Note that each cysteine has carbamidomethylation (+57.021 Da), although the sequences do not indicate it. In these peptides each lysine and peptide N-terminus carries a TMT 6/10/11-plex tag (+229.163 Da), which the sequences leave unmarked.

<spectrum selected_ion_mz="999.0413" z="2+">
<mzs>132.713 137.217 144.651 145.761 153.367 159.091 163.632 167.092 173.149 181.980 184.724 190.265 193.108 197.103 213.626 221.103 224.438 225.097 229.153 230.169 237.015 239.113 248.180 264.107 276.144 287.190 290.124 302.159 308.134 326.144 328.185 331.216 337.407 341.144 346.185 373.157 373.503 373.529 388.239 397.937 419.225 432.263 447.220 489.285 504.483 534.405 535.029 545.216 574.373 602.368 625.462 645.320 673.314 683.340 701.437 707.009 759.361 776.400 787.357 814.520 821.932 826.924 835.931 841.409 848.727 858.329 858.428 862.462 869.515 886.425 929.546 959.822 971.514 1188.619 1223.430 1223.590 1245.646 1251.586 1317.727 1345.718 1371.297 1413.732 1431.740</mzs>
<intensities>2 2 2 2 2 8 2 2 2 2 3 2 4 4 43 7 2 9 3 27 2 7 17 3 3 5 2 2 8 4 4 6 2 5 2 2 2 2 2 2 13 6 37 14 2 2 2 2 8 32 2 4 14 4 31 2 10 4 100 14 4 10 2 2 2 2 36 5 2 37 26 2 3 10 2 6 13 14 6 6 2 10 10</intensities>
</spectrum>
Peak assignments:
- y2, 229.153
- b1, 331.216
- b2, 432.263
- b3, 489.285
- b4, 602.368
- b5, 701.437
- b6, 814.520
- b7, 929.546
- b10, 1188.619
- b11, 1245.646
- b13, 1431.740
- b13-H2O, 1413.732
- a4, 574.373
- SHT-H2O internal, 308.134
- SHT internal, 326.144
- VLD internal, 328.185
- whole tag, 230.169
Proposed sequence: TTGIVLDSGDGVSHTVPI (99%)
PTMs: only the fixed ones; Chemical formula: C84[13C]4H146N21[15N]O30; Calculated mass: 1996.0680 Da; Share of listed intensity explained: 31%; Observed mass: 1996.068 Da

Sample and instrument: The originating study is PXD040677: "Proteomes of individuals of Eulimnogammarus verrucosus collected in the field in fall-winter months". Whole animals ground in liquid nitrogen, SDS lysis, SP3 reduction, alkylation, trypsin digestion and TMT 10-plex labelling; nano-UPLC C18 reversed-phase 150 min gradient, Q Exactive HF, HCD; MaxQuant processing. The sample: organism: Eulimnogammarus verrucosus; material: whole body; setting: lake littoral, field collected. The proteins underwent trypsin digestion. The spectra were recorded on Q Exactive HF. Fragment m/z values are singly charged equivalents where a charge could be assigned, and as recorded otherwise.